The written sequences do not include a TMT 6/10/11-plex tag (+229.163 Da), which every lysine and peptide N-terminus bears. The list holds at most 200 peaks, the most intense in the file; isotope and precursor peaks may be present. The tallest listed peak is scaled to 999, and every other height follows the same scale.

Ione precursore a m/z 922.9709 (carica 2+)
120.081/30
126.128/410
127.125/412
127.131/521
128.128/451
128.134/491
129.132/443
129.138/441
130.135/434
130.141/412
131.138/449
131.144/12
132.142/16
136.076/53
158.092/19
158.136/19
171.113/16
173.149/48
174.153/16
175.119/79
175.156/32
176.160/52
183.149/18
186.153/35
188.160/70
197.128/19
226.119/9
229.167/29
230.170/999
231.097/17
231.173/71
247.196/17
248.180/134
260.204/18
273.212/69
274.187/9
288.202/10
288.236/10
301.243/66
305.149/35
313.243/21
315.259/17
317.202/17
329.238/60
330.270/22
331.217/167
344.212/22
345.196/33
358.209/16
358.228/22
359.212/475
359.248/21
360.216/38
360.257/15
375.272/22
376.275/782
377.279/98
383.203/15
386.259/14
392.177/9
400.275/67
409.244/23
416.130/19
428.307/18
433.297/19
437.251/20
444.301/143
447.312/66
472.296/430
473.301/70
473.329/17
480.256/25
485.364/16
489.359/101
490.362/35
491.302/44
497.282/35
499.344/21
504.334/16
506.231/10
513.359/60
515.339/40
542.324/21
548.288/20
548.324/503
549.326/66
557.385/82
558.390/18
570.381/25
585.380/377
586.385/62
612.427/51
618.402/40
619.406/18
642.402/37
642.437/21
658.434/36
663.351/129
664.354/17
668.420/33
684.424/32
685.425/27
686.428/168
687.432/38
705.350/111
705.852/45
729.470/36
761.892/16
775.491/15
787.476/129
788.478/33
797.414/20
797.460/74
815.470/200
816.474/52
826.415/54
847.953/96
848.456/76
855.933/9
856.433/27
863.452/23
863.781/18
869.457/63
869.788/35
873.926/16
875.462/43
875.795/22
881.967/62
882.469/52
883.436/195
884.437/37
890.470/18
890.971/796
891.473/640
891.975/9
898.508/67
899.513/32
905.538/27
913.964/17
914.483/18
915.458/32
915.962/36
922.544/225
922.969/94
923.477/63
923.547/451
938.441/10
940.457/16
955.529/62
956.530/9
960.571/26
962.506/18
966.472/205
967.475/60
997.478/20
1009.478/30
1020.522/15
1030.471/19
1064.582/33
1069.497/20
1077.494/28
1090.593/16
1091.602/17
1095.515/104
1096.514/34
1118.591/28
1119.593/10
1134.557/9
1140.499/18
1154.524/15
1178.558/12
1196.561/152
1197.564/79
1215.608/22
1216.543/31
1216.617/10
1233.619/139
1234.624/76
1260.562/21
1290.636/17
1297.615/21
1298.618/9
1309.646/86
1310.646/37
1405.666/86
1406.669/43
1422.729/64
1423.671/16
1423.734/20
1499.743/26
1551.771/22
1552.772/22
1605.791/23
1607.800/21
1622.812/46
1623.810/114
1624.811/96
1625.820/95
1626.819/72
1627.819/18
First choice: ELLTEM(+15.99)GYDGDK (99%)
Modifications: oxidation on M6
Molecular formula: C74[13C]8H131N15[15N]2O28S
Precursor mass error: -0.4 ppm
Share of listed intensity explained: 74%
Bond coverage: 11 of 11
Residues the ladder does not order: none
Matched peaks: 376.28 [y1], 491.30 [y2], 548.32 [y3], 663.35 [y4], 826.42 [y5], 883.44 [y6], 1030.47 [y7], 1260.56 [y9], 359.21 [b1], 472.30 [b2], 585.38 [b3], 686.43 [b4], 815.47 [b5], 962.51 [b6], 1297.62 [b9], 359.25 [y1-NH3], 966.47 [y7-CH4SO], 1095.52 [y8-CH4SO], 1196.56 [y9-CH4SO], 1309.65 [y10-CH4SO], 1422.73 [y11-CH4SO], 668.42 [b4-H2O], 797.46 [b5-H2O], 898.51 [b6-CH4SO], 955.53 [b7-CH4SO], 1118.59 [b8-CH4SO], 1233.62 [b9-CH4SO], 1290.64 [b10-CH4SO], 1405.67 [b11-CH4SO], 331.22 [a1], 444.30 [a2], 557.39 [a3], 658.43 [a4], 787.48 [a5], 890.97 [p-CH4SO++], 913.96 [p-H2O++], 922.97 [p++], 231.10 [internal TE], 136.08 [immonium Y], 230.17 [cleaved tag], 126.13 [reporter ion], 127.13 [reporter ion], 127.13 [reporter ion], 128.13 [reporter ion], 128.13 [reporter ion], 129.13 [reporter ion], 129.14 [reporter ion], 130.14 [reporter ion], 130.14 [reporter ion], 131.14 [reporter ion], 131.14 [reporter ion], 132.14 [reporter ion isotope], 231.17 [cleaved tag isotope], 360.22 [b1 isotope], 377.28 [y1 isotope], 473.30 [b2 isotope], 549.33 [y3 isotope], 558.39 [a3 isotope], 586.39 [b3 isotope], 664.35 [y4 isotope], 687.43 [b4 isotope], 788.48 [a5 isotope], 816.47 [b5 isotope], 884.44 [y6 isotope], 891.47 [p-CH4SO++ isotope], 891.98 [p-CH4SO++ 2nd isotope], 899.51 [b6-CH4SO isotope], 923.48 [p++ isotope], 956.53 [b7-CH4SO isotope], 967.48 [y7-CH4SO isotope], 1096.51 [y8-CH4SO isotope], 1119.59 [b8-CH4SO isotope], 1197.56 [y9-CH4SO isotope], 1234.62 [b9-CH4SO isotope], 1298.62 [b9 isotope], 1310.65 [y10-CH4SO isotope], 1406.67 [b11-CH4SO isotope], 1423.73 [y11-CH4SO isotope]

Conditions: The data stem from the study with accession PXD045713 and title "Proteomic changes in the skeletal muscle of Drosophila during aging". Taxon: Drosophila melanogaster. Experimental condition: run type: fraction series; strain: w1118; material: thorax (skeletal muscle), male; mixed conditions: age 1 week and 8 weeks; fraction: 12. Proteins were proteolysed with trypsin. Mass spectrometer: Orbitrap Fusion. Fragmentation method: HCD.